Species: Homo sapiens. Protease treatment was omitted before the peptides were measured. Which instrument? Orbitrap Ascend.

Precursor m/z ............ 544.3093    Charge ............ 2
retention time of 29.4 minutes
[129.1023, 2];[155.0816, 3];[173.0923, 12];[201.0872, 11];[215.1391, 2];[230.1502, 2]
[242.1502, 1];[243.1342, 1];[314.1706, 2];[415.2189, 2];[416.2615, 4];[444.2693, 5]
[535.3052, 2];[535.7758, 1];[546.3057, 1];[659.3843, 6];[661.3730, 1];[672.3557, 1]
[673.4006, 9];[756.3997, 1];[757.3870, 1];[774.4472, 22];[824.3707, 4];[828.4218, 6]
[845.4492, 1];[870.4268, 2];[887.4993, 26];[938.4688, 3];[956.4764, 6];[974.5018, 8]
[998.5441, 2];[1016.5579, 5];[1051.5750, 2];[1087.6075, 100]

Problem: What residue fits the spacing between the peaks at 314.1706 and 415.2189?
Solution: That is a gap of 101.0483, so it matches threonine (T) (residue mass 101.0477).

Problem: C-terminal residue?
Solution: It is leucine or isoleucine (L/I).

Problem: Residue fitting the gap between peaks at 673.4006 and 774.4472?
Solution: Observed difference: 101.0466. Matching residue: threonine (T). Residue mass: 101.0477.

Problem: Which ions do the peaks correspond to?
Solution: {"a2": 173.0923, "b2": 201.0872, "b3": 314.1706, "b4": 415.2189, "y3": 416.2615, "y7++": 444.2693, "prec-H2O++": 535.3052, "b6": 672.3557, "y5": 673.4006, "y6": 774.4472, "prec": 1087.6075}

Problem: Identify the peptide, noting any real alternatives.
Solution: AEITKEQRL (secure)

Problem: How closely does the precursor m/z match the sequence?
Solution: Calculation gives m/z 544.3089, hence an error of +0.7 ppm.

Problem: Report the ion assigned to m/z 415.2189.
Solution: mz=415.2189; ion=b4; description=the first 4 residues (AEIT), charge 1+

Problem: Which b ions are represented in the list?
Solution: b2, b3, b4 and b6.

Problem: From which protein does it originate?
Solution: DISP complex protein LRCH3 (LRCH3, Q96II8), residues 340 to 348.